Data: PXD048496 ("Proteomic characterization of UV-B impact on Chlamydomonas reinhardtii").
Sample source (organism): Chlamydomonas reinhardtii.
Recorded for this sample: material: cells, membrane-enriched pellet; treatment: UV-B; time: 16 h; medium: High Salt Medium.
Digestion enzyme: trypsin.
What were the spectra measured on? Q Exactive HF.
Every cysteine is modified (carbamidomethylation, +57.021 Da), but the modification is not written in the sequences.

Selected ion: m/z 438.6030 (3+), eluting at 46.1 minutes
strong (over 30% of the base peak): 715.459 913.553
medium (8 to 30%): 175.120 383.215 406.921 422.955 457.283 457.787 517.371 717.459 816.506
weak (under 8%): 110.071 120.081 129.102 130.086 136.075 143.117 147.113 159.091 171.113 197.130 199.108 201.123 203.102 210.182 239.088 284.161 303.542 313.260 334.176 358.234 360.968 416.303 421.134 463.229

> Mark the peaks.
ion	m/z
y1 +R	175.120
y3 +LK	416.303
y5 +WL	715.459
y5²⁺	358.234
y6 +T	816.506
y7 +P	913.553
y7²⁺	457.283
b2 +VT	201.123
b3-H2O	284.161
internal-PT-CO	171.113
internal-VP	197.130
internal-PT	199.108
internal-TT	203.102
imm. W	159.091

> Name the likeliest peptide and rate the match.
VTTVPTWLLKR (very strong, 99%)

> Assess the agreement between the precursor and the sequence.
Since the calculated m/z is 438.6028, the error works out to +0.4 ppm.